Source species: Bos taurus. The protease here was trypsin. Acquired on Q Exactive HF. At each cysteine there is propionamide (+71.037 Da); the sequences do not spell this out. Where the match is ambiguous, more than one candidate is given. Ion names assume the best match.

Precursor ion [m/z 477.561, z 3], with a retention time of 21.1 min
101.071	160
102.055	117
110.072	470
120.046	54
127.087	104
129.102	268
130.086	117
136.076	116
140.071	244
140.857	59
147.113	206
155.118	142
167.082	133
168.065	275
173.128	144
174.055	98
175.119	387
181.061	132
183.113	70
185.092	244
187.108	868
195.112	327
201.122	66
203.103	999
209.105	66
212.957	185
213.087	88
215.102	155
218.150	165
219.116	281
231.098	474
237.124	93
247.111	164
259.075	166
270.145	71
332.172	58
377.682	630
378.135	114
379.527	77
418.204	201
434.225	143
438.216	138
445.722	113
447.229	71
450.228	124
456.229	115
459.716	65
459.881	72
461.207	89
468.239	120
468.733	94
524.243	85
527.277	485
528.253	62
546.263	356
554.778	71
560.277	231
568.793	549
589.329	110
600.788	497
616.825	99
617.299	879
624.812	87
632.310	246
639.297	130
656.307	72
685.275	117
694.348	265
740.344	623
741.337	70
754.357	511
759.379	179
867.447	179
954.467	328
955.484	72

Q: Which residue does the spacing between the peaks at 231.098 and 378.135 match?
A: The spacing comes out at 147.037. That corresponds to methionine (M) with oxidation, residue mass 147.035.

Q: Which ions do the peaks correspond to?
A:
101.071  imm Q
102.055  imm E
110.072  imm H
173.128  int. SL-CO
175.119  y1
183.113  int. SL-H2O
187.108  int. VS
201.122  int. SL
203.103  a2
209.105  int. HA
213.087  b2-H2O
219.116  int. M[Oxidation]V-CO
231.098  b2
247.111  int. M[Oxidation]V
377.682  y6++
378.135  b3
418.204  y3
434.225  y7++
447.229  int. M[Oxidation]VSL
456.229  precursor-CH4SO+++
468.733  y8-H2O++
527.277  y9++
528.253  y4-H2O
546.263  y4
568.793  y10-CH4SO++
600.788  y10++
617.299  y5
656.307  y11-H2O++
754.357  y6
867.447  y7
954.467  y8

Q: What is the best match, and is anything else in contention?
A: {"TEM[Oxidation]VSLHAQQDR": "firm, 99%"}

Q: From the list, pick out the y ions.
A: y1, y3, y4, y5, y6, y7, y8, y9 and y10.

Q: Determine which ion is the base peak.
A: The annotation at m/z 203.103 is a2, which stands for the first 2 residues (TE), charge 1+, minus CO.

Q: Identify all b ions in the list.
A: b2 and b3.